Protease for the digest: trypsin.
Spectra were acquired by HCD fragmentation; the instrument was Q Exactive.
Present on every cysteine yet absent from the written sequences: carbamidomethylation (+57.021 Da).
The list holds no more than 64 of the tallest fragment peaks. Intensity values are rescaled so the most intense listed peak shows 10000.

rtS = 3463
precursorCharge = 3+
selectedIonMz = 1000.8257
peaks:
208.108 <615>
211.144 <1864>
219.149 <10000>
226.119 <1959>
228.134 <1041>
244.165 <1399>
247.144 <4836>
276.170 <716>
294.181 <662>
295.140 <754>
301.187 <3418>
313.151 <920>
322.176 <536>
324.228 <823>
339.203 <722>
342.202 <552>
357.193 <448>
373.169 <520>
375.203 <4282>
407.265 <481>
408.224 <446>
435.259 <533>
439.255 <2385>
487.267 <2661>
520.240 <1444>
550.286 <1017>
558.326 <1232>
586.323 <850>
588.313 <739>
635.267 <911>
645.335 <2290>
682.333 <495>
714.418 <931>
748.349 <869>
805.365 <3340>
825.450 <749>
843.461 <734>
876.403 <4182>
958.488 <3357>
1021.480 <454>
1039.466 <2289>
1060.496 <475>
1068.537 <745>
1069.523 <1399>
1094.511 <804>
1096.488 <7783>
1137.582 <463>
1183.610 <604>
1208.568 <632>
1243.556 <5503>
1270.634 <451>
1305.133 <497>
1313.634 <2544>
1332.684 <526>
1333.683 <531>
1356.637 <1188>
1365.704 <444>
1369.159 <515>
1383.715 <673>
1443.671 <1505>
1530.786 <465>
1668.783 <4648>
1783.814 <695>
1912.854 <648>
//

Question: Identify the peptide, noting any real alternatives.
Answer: FVQPILDFKEDPQSLFGYACGTWGPK, confident

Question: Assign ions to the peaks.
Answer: int. PI (211.144), a2 (219.149), int. QP (226.119), int. VQ (228.134), y2 (244.165), b2 (247.144), int. FK (276.170), int. PQS-18 (295.140), y3 (301.187), int. PQS (313.151), int. PIL (324.228), int. QPI (339.203), int. ILD (342.202), b3-18 (357.193), int. KED (373.169), b3 (375.203), int. PILD (439.255), y4 (487.267), y9(2+) (520.240), int. PILDF (586.323), y5 (588.313), y6 (645.335), int. PILDFK (714.418), y7 (805.365), y8 (876.403), y9 (1039.466), y19(2+) (1094.511), y10 (1096.488), y21(2+) (1208.568), y11 (1243.556), y23-17(2+) (1305.133), y23(2+) (1313.634), b11 (1332.684), b11 iso1 (1333.683), y12 (1356.637), y24-17(2+) (1369.159), y13 (1443.671), y15 (1668.783), y16 (1783.814), y17 (1912.854)

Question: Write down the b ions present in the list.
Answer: b2, b3 and b11.

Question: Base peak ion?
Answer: m/z 219.149 is due to a2, that is, the first 2 residues (FV), charge 1+, minus CO.